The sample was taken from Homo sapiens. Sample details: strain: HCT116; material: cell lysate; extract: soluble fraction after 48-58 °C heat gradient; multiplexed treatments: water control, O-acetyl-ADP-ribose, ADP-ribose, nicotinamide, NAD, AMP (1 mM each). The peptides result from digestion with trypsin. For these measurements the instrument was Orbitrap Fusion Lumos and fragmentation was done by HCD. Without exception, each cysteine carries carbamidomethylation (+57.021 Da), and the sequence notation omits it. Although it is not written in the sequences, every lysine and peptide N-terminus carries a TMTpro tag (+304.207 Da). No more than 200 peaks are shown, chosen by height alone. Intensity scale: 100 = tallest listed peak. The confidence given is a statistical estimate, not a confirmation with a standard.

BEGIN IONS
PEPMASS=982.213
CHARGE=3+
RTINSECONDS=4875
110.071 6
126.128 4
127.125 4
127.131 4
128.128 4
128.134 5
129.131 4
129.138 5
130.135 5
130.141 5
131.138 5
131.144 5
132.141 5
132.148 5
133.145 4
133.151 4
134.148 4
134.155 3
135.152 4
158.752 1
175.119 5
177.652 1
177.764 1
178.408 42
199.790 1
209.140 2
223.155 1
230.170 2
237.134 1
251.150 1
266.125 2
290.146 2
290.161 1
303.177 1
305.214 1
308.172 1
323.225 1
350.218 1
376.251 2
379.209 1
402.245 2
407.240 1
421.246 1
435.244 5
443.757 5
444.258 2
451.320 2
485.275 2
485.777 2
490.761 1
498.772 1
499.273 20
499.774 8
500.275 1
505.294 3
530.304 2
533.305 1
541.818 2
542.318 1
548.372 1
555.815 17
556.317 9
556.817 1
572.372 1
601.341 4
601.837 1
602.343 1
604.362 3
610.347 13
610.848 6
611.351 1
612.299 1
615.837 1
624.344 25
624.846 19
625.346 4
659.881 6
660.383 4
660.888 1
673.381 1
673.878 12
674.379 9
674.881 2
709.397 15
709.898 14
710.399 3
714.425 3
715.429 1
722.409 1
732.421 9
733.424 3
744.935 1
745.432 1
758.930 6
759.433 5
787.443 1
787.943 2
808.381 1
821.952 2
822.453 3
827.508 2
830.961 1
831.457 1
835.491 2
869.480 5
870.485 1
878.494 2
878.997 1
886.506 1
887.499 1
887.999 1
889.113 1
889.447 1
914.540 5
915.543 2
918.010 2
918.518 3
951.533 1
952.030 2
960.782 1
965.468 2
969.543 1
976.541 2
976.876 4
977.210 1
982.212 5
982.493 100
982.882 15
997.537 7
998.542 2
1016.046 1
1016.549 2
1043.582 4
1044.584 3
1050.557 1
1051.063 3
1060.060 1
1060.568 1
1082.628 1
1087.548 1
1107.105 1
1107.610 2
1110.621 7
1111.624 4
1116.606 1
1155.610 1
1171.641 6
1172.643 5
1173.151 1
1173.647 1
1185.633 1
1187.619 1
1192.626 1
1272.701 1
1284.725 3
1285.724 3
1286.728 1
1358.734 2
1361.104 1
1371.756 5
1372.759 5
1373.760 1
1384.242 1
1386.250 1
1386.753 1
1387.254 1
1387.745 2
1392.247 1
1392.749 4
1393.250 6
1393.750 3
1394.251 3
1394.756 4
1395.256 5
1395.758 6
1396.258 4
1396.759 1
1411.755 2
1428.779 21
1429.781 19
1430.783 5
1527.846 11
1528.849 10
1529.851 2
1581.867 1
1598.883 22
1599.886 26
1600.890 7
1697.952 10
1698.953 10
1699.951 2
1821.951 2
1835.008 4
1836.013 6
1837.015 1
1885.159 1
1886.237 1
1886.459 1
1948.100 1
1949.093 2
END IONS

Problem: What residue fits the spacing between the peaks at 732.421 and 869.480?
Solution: The two peaks differ by 137.059; this matches histidine (H), residue mass 137.059.

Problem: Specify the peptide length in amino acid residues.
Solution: The peptide has 24 residues.

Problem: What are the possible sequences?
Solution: AEVQHQLHVAVGSLQESILAQVQR [99%]

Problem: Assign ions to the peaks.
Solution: 175.119 (y1), 303.177 (y2), 402.245 (y3), 530.304 (y4), 601.341 (y5), 714.425 (y6), 827.508 (y7), 914.540 (y8), 1043.582 (y9), 1171.641 (y10), 1284.725 (y11), 1371.756 (y12), 1428.779 (y13), 1527.846 (y14), 1598.883 (y15), 1697.952 (y16), 1835.008 (y17), 918.010 (y17^2), 1948.100 (y18), 1107.105 (y20^2), 376.251 (b1), 505.294 (b2), 604.362 (b3), 732.421 (b4), 869.480 (b5), 435.244 (b5^2), 997.537 (b6), 499.273 (b6^2), 1110.621 (b7), 555.815 (b7^2), 624.344 (b8^2), 673.878 (b9^2), 709.397 (b10^2), 758.930 (b11^2), 787.443 (b12^2), 830.961 (b13^2), 887.499 (b14^2), 951.533 (b15^2), 1016.046 (b16^2), 1411.755 (y13-NH3), 1581.867 (y15-NH3), 490.761 (b6-NH3^2), 821.952 (b13-H2O^2), 878.494 (b14-H2O^2), 1050.557 (b17-H2O^2), 969.543 (a6), 1082.628 (a7), 976.541 (parent-NH3^3), 982.212 (parent^3), 209.140 (int HV-CO), 223.155 (int LH-CO), 237.134 (int HV), 251.150 (int LH), 266.125 (int QH), 308.172 (int HVA), 350.218 (int LHV), 379.209 (int HQL), 407.240 (int HVAV), 110.071 (immonium H), 305.214 (cleaved tag), 126.128 (reporter), 127.125 (reporter), 127.131 (reporter), 128.128 (reporter), 128.134 (reporter), 129.131 (reporter), 129.138 (reporter), 130.135 (reporter), 130.141 (reporter), 131.138 (reporter), 131.144 (reporter), 132.141 (reporter), 132.148 (reporter), 133.145 (reporter), 133.151 (reporter), 134.148 (reporter), 134.155 (reporter), 135.152 (reporter), 499.774 (b6^2 iso1), 500.275 (b6^2 iso2), 556.317 (b7^2 iso1), 556.817 (b7^2 iso2), 602.343 (y5 iso1), 624.846 (b8^2 iso1), 625.346 (b8^2 iso2), 674.379 (b9^2 iso1), 674.881 (b9^2 iso2), 709.898 (b10^2 iso1), 710.399 (b10^2 iso2), 715.429 (y6 iso1), 733.424 (b4 iso1), 759.433 (b11^2 iso1), 787.943 (b12^2 iso1), 822.453 (b13-H2O^2 iso1), 831.457 (b13^2 iso1), 870.485 (b5 iso1), 878.997 (b14-H2O^2 iso1), 887.999 (b14^2 iso1), 915.543 (y8 iso1), 918.518 (y17^2 iso1), 952.030 (b15^2 iso1), 976.876 (parent-NH3^3 iso1), 977.210 (parent-NH3^3 iso2), 998.542 (b6 iso1), 1016.549 (b16^2 iso1), 1044.584 (y9 iso1), 1051.063 (b17-H2O^2 iso1), 1107.610 (y20^2 iso1), 1111.624 (b7 iso1), 1172.643 (y10 iso1), 1173.647 (y10 iso2), 1285.724 (y11 iso1), 1286.728 (y11 iso2), 1372.759 (y12 iso1), 1373.760 (y12 iso2), 1429.781 (y13 iso1), 1430.783 (y13 iso2), 1528.849 (y14 iso1), 1529.851 (y14 iso2), 1599.886 (y15 iso1), 1600.890 (y15 iso2), 1698.953 (y16 iso1), 1699.951 (y16 iso2), 1836.013 (y17 iso1), 1837.015 (y17 iso2), 1949.093 (y18 iso1)